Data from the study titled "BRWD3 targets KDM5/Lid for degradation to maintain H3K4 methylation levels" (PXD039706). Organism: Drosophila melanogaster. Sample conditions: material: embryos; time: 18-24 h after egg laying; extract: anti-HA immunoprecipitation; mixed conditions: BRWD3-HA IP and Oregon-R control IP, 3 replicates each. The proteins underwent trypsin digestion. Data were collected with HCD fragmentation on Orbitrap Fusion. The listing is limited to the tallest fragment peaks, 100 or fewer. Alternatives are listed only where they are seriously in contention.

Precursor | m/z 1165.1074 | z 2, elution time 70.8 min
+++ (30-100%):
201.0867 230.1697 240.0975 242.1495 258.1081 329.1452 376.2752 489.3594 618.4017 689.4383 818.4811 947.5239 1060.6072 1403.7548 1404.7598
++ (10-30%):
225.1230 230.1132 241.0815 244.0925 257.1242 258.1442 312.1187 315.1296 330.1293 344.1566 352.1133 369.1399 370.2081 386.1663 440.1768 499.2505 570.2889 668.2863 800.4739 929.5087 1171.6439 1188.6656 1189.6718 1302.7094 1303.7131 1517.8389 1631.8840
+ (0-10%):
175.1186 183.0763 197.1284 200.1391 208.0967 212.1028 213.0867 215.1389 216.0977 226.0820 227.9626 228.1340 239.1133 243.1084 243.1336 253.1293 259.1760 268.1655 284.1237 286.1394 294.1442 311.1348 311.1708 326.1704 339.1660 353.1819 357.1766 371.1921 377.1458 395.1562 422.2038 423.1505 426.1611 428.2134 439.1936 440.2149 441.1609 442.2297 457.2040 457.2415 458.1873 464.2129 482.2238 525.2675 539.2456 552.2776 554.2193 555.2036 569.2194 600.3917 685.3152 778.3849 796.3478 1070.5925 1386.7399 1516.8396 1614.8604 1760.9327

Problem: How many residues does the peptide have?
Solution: 18 amino acid residues.

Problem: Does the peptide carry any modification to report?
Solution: Yes, it has a TMT 6/10/11-plex tag on K18.

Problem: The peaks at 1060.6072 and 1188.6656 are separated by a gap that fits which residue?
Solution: Subtraction gives 128.0584, which matches the residue mass of glutamine (Q) (128.0586).

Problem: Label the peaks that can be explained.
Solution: {"183.0763": "EA-H2O internal", "197.1284": "IT-H2O internal", "200.1391": "NI-CO internal", "201.0867": "EA internal", "215.1389": "IT internal", "216.0977": "TN internal", "225.1230": "b2-NH3", "226.0820": "EN-H2O internal", "228.1340": "NI internal", "230.1132": "QE-CO internal", "230.1697": "tag ion", "240.0975": "QE-H2O internal", "242.1495": "b2", "243.1084": "NQ internal", "243.1336": "LE internal", "244.0925": "EN internal", "257.1242": "QQ internal", "258.1081": "QE internal", "311.1348": "QEA-H2O internal", "312.1187": "EAE-H2O internal", "315.1296": "AEN internal", "329.1452": "QEA internal", "330.1293": "EAE internal", "339.1660": "ENI-H2O internal", "344.1566": "TNQ internal", "353.1819": "b3-NH3", "357.1766": "ENI internal", "370.2081": "b3", "371.1921": "QLE internal", "376.2752": "y1", "386.1663": "QQE internal", "428.2134": "AENI internal", "457.2040": "QQEA internal", "457.2415": "ITNQ internal", "458.1873": "QEAE internal", "482.2238": "b4-NH3", "489.3594": "y2", "499.2505": "b4", "552.2776": "b5-H2O", "570.2889": "b5", "600.3917": "y3-H2O", "618.4017": "y3", "689.4383": "y4", "796.3478": "b7-NH3", "800.4739": "y5-H2O", "818.4811": "y5", "929.5087": "y6-H2O", "947.5239": "y6", "1060.6072": "y7", "1171.6439": "y8-NH3", "1188.6656": "y8", "1189.6718": "y8 M+1", "1302.7094": "y9", "1303.7131": "y9 M+1", "1386.7399": "y10-NH3", "1403.7548": "y10", "1404.7598": "y10 M+1", "1516.8396": "y11", "1517.8389": "y11 M+1"}

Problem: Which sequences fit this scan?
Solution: LQQEAENITNQLEEAELK[TMT6plex] (near certain, 99%)

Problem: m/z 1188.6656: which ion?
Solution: m/z 1188.6656 is assigned as y8, that is, the last 8 residues (QLEEAELK), charge 1+.

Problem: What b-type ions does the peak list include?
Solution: b2, b3, b4 and b5.

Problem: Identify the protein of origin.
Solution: Myosin heavy chain, non-muscle (zip, Q99323), residues 1369 to 1386; number of other genes with the same peptide: 1.